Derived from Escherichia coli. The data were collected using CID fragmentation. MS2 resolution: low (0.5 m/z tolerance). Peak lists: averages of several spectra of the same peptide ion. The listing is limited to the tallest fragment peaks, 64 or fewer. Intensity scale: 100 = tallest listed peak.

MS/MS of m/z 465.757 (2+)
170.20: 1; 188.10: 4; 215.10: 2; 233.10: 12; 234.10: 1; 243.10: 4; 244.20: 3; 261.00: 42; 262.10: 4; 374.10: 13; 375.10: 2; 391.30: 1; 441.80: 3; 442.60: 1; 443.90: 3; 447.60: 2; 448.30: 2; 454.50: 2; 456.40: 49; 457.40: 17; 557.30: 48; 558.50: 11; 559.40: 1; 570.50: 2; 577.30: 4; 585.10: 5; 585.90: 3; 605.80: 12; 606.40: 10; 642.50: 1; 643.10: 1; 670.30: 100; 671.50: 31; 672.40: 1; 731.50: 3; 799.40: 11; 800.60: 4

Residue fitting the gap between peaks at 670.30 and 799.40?
Taking the difference yields 129.10, in agreement with glutamate (E), residue mass 129.04.

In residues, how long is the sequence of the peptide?
The peptide has 8 residues.

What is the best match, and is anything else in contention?
* MEITPAIR (confidence 99%)

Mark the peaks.
233.10 a2+
243.10 b2-H2O+
261.00 b2+
374.10 b3+
375.10 b3+ M+1
557.30 y5+
670.30 y6+
799.40 y7+
800.60 y7+ M+1

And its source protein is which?
Ribosome-associated inhibitor A (raiA, P0AD49), residues 10 to 17.

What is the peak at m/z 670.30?
The peak at m/z 670.30 comes from y6+, that is, the last 6 residues (ITPAIR), charge 1+.

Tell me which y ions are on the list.
y5, y6 and y7.

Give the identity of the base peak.
The peak at m/z 670.30 is assigned to y6+, which represents the last 6 residues (ITPAIR), charge 1+.